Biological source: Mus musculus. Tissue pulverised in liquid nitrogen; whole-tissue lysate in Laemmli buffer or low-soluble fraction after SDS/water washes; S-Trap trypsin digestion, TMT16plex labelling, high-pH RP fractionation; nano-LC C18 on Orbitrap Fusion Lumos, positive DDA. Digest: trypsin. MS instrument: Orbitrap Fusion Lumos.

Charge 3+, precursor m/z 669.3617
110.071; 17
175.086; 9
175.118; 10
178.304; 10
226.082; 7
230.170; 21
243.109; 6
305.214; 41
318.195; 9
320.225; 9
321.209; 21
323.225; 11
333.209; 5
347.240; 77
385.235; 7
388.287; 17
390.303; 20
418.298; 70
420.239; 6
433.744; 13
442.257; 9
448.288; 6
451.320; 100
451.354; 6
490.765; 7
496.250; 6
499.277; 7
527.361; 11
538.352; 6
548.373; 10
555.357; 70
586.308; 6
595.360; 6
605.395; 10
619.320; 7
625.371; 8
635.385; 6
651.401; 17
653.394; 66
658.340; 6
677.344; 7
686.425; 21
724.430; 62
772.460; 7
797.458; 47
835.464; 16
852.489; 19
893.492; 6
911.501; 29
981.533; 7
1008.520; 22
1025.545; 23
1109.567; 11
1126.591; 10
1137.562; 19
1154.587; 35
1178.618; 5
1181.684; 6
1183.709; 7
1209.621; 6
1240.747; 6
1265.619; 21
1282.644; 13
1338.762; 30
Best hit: (+304.21)-IHNQNNEQAW(+15.99)K(+304.21) [probable]
PTMs: a TMTpro tag on the N-terminus, oxidation on W10 and a TMTpro tag on K11
Formula: C75[13C]14H138N22[15N]4O26
Mass error: +0.3 ppm
Intensity explained: 63%
Bond coverage: 9 of 10
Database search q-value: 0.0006
Organism: Mus musculus
Ions assigned:
  451.320 y1 +K(+304.21)
  653.394 y2 +W(+15.99)
  724.430 y3 +A
  852.489 y4 +Q
  981.533 y5 +E
  1209.621 y7 +NN
  418.298 b1 +(+304.21)-I
  555.357 b2 +H
  797.458 b4 +NQ
  911.501 b5 +N
  1025.545 b6 +N
  1154.587 b7 +E
  1282.644 b8 +Q
  677.344 b9²⁺ +A
  635.385 y2-H2O
  835.464 y4-NH3
  893.492 b5-H2O
  1008.520 b6-NH3
  1137.562 b7-NH3
  1265.619 b8-NH3
  390.303 a1
  527.361 a2
  1126.591 a7
  243.109 int(NQ)
  110.071 imm. H
  305.214 whole tag